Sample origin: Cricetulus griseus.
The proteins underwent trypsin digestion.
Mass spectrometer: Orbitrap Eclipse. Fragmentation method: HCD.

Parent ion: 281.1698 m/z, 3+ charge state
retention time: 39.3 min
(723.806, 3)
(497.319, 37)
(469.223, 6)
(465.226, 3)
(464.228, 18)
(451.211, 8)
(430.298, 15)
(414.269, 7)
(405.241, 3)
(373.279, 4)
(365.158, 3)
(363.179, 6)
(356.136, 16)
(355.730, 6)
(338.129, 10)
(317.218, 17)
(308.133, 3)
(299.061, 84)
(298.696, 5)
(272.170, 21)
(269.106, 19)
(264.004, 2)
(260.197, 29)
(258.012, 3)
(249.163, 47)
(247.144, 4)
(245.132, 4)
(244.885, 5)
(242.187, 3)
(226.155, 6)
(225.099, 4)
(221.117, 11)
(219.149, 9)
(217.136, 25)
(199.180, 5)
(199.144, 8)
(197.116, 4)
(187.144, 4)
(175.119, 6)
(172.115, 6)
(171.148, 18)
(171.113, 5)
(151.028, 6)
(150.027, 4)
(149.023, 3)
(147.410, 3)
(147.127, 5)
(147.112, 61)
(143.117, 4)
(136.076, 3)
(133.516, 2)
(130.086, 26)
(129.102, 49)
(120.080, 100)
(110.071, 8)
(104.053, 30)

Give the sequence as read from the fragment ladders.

Taking the precursor at m/z 281.1698 with its charge of 3+, we get a neutral mass of 840.488 Da.

y ladder, starting at 19.018 for water plus a proton, read from the C-terminus:
y1 147.112: +128.094 = K
y2 260.197: +113.085 = L/I
y3 373.279: +113.082 = L/I
MH+ - last y ion: 468.22 = a gap that this step does not resolve

The b ions, taken from the N-terminus, build up from a proton (1.007):
b2 269.106: +268.099 = maybe H + M; order not shown
b3 356.136: +87.030 = S
b4 469.223: +113.087 = L/I
MH+ - H2O - last b ion: 354.26 = a gap that this step does not resolve

These singly charged ions give only part of the sequence: [gap 268.099]SLLLK. Any L could be I.

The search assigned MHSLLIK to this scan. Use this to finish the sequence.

MH weighs 268.099, for the gap of 268.099.
The whole peptide comes to 840.489 Da, against 840.488 measured.

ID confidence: confident, 99%
Fragment annotation:
m/z 147.11: y1
m/z 129.10: y1-H2O
m/z 104.05: immonium M
m/z 260.20: y2
m/z 130.09: y1-NH3
m/z 269.11: b2
m/z 356.14: b3
m/z 338.13: b3-H2O
m/z 110.07: immonium H
m/z 451.21: b4-H2O
m/z 469.22: b4
m/z 355.73: y6^2+
m/z 373.28: y3
m/z 187.14: y3^2+
m/z 242.19: y2-H2O